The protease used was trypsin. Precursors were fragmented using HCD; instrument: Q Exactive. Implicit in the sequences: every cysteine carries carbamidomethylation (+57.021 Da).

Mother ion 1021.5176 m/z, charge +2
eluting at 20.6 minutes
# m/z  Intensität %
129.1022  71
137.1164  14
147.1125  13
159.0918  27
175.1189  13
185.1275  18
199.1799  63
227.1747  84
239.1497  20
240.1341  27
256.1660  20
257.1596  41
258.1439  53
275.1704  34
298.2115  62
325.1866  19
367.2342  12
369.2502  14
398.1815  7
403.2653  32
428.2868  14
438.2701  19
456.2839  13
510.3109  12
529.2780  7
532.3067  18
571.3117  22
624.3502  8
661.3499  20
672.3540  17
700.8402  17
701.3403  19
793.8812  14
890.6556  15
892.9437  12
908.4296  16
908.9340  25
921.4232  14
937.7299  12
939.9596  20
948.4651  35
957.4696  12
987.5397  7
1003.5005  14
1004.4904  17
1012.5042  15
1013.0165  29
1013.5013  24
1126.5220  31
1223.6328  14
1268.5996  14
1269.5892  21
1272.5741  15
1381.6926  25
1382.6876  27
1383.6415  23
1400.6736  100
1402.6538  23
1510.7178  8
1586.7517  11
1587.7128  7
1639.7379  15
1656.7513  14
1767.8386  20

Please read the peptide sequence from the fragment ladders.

At charge 2+, a precursor m/z of 1021.5176 gives a neutral mass of 2041.021 Da.

y ladder, starting at 19.018 for water plus a proton, read from the C-terminus:
y1 147.1125: +128.0947 = K
y2 275.1704: +128.0579 = Q
y3 403.2653: +128.0949 = K
y4 532.3067: +129.0414 = E
y5 661.3499: +129.0432 = E
y? 1400.6736: +739.3237 = an unread stretch
y? 1586.7517: +186.0781 = W
Spacing between the final y ion and MH+: 455.28 = an unread stretch

We read the b series from the N-terminus, starting from a proton (1.007):
b2 227.1747: +226.1674 = maybe L/I + L/I
b3 298.2115: +71.0368 = A
b4 369.2502: +71.0387 = A
b5 456.2839: +87.0337 = S
b? 1381.6926: +925.4087 = an unread stretch
b? 1510.7178: +129.0252 = E

Putting the steps together: [226.1674]AASW[739.3237]EEKQK. This is not a full sequence.

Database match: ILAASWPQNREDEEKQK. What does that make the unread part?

226.1674: IL, 226.168 by calculation
739.3237: PQNRED, 739.325 by calculation
Total: 2041.023 Da calculated, 2041.021 Da from the precursor.

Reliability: 99%
Assigned peaks:
129.10 → y(1)-H2O
147.11 → y(1)
159.09 → W immonium
185.13 → int. LA
199.18 → a(2)
227.17 → b(2)
256.17 → int. LAA
257.16 → y(2)-H2O
258.14 → y(2)-NH3
275.17 → y(2)
298.21 → b(3)
369.25 → b(4)
403.27 → y(3)
428.29 → a(5)
438.27 → b(5)-H2O
456.28 → b(5)
532.31 → y(4)
624.35 → b(6)-H2O
661.35 → y(5)
700.84 → y(11)^2
701.34 → y(11)^2+i
793.88 → y(12)^2
908.43 → y(15)^2
908.93 → y(15)^2+i
948.47 → b(16)^2
1012.50 → precursor-H2O^2
1381.69 → b(12)
1382.69 → b(12)+i
1383.64 → y(11)-NH3
1400.67 → y(11)
1510.72 → b(13)
1586.75 → y(12)
1656.75 → y(13)-NH3